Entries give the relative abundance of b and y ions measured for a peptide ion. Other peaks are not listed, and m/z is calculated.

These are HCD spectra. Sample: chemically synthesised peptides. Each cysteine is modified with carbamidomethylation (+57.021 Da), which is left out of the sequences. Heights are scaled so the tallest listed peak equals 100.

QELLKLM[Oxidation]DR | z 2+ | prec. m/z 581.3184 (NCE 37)
175.12	100	y1
258.11	70	b2
290.15	17	y2
339.68	20	y5++
371.19	44	b3
396.23	13	y6++
437.18	21	y3
452.77	7	y7++
484.28	3	b4
517.29	4	y8++
550.27	66	y4
678.36	63	y5
791.44	35	y6
904.53	21	y7
1033.57	3	y8

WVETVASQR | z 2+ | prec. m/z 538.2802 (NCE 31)
175.12	3	y1
286.15	22	b2
303.18	2	y2
390.21	8	y3
415.20	5	b3
461.25	28	y4
516.25	2	b4
560.32	13	y5
661.36	30	y6
773.38	3	b7
790.41	100	y7
889.47	22	y8

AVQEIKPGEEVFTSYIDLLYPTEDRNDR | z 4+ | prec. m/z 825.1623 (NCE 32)
171.11	27	b2
175.12	25	y1
280.65	8	y4++
290.15	2	y2
299.17	20	b3
338.16	3	y5++
404.19	2	y3
428.21	35	b4
501.73	17	y8++
541.30	34	b5
560.29	13	y4
583.27	33	y9++
590.81	6	b11++
639.81	32	y10++
664.35	4	b12++
669.39	3	b6
675.32	6	y5
696.35	88	y11++
714.87	4	b13++
753.86	100	y12++
810.40	93	y13++
877.09	8	y22+++
891.94	64	y14++
919.78	13	y23+++
935.45	97	y15++
952.51	5	b9
957.48	5	y24+++
985.98	92	y16++
1000.49	7	y25+++
1002.46	8	y8
1010.52	8	b18++
1043.18	13	y26+++
1059.51	72	y17++
1081.55	32	b10
1109.04	9	y18++
1165.52	3	y9
1173.57	4	y19++
1180.62	27	b11
1266.60	3	y21++
1315.12	38	y22++
1327.69	5	b12
1391.69	2	y11
1428.74	1	b13
1435.71	1	y24++

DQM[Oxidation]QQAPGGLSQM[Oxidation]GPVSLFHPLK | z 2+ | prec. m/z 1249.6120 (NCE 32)
147.11	17	y1
244.09	43	b2
260.20	7	y2
357.25	100	y3
391.13	52	b3
494.31	35	y4
519.19	51	b4
641.38	23	y5
647.25	62	b5
718.28	89	b6
754.46	17	y6
841.49	43	y7
890.97	75	y17++
926.49	20	y18++
1037.61	17	y9
1042.46	8	b10
1094.64	52	y10
1456.76	29	y13
1626.87	10	y15
1683.89	14	y16
1780.94	93	y17
1851.98	20	y18

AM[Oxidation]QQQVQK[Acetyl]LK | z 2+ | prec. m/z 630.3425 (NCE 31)
147.11	44	y1
219.08	79	b2
260.20	33	y2
347.14	42	b3
430.30	63	y3
475.20	28	b4
521.31	30	y8++
558.36	84	y4
594.82	24	y9++
603.26	18	b5
657.43	78	y5
702.32	11	b6
785.49	75	y6
913.55	59	y7
1041.61	100	y8

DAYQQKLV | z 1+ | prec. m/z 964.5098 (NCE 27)
350.13	19	b3
359.27	28	y3
478.19	33	b4
487.32	19	y4
606.25	44	b5
615.38	11	y5
734.35	17	b6
778.45	11	y6
847.43	100	b7
849.48	8	y7